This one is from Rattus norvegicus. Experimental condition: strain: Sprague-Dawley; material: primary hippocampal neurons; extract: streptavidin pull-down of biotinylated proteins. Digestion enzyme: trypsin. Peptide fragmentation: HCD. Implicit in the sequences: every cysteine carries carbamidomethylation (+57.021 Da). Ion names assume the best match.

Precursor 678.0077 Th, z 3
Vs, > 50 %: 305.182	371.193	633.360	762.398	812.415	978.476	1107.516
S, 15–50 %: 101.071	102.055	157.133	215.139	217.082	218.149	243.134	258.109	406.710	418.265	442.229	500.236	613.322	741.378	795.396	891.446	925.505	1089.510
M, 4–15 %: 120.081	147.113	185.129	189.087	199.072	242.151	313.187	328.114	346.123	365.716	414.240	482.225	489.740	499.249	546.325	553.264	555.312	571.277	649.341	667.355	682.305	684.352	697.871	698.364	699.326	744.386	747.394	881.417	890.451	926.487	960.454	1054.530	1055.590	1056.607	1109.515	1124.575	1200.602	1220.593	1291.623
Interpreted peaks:
ion	m/z
imm. Q	101.071
imm. E	102.055
y_1	147.113
internal AL-CO	157.133
internal AL	185.129
internal ES-CO	189.087
internal ES-H2O	199.072
a_2	215.139
internal ES	217.082
y_2	218.149
internal IQ	242.151
b_2	243.134
internal EQ	258.109
y_3	305.182
internal IQA	313.187
internal ESE-H2O	328.114
internal ESE	346.123
b_3	371.193
y_4	418.265
internal EIQA	442.229
b_4-H2O	482.225
y_9++	489.740
internal QEIQ	499.249
b_4	500.236
y_5	546.325
b_5	613.322
y_6	633.360
b_6	741.378
y_7-H2O	744.386
y_7	762.398
b_7-NH3	795.396
b_7	812.415
y_8	891.446
b_8	925.505
y_9	978.476
y_10-H2O	1089.510
y_10	1107.516
y_11	1220.593
Sequence: LEQEIQALESEESQISAK
Certainty: secure
Modified residues: none
Elemental formula: C85H142N22O35
Intensity explained: 80%
Backbone bonds with an ion: 16 of 17
Order not fixed by the main ion series: L1-E2